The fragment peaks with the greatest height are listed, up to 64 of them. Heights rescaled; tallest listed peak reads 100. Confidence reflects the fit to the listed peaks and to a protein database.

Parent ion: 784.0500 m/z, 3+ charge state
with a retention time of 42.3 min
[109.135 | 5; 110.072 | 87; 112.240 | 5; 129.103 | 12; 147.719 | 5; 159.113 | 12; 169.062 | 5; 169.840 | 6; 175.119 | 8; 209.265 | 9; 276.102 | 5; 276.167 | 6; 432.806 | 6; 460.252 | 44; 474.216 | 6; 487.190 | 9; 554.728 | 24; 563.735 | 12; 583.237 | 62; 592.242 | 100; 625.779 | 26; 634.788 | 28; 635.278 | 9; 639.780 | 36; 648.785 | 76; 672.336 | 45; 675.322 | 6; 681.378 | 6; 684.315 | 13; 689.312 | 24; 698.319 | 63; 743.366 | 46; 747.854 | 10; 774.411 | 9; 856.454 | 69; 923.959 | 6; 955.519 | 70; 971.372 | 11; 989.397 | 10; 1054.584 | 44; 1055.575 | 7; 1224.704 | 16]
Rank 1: (+42.01)-SGYHQSASEHGLVVIAPDTSPR [70%]; else something else [30%]
Fragment matches: imm. H 110.072, b2-H2O 169.062, y1 175.119, y4 460.252, b4 487.190, b10-H2O^2 554.728, b10^2 563.735, b11-H2O^2 583.237, b11^2 592.242, b12-H2O^2 639.780, b12^2 648.785, y6 672.336, y13^2 681.378, b13-H2O^2 689.312, b13^2 698.319, y7 743.366, b14^2 747.854, y8 856.454, y18-NH3^2 923.959, y9 955.519, b9-H2O 971.372, b9 989.397, y10 1054.584, y12 1224.704

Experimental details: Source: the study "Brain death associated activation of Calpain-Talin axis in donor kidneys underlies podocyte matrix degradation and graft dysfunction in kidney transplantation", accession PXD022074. The sample derives from Homo sapiens. Recorded for this sample: run type: fraction series; material: kidney cortex biopsy, pooled; fraction: gel slice 17. The digestion used trypsin. What were the spectra measured on? Q Exactive HF.